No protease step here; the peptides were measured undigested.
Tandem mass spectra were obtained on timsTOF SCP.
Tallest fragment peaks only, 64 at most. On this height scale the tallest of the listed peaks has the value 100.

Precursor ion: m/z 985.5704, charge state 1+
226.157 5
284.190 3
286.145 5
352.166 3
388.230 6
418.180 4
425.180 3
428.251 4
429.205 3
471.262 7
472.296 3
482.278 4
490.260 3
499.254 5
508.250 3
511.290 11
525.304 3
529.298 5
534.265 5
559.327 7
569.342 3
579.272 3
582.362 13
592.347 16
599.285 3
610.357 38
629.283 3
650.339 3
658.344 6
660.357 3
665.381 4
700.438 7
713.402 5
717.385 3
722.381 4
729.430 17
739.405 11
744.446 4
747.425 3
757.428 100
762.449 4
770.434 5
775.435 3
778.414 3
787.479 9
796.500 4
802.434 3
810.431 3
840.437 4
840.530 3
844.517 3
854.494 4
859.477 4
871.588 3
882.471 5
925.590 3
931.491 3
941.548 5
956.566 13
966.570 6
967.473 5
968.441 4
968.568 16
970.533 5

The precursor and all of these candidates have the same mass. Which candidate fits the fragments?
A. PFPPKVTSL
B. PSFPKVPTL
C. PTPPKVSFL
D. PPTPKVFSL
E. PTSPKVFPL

PTSPKVFPL, listed as E. b and y ions matched in the spectrum: 1 for A, 2 for B, 2 for C, 1 for D and 7 for E.

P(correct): 99%
What each peak is:
226.157 → internal-PK
286.145 → b3
472.296 → internal-PKVF
511.290 → b5
569.342 → internal-PKVFP
582.362 → a6
592.347 → b6-H2O
610.357 → b6
700.438 → y6
729.430 → a7
739.405 → b7-H2O
757.428 → b7
770.434 → y7-NH3
787.479 → y7
854.494 → b8
968.568 → precursor-NH3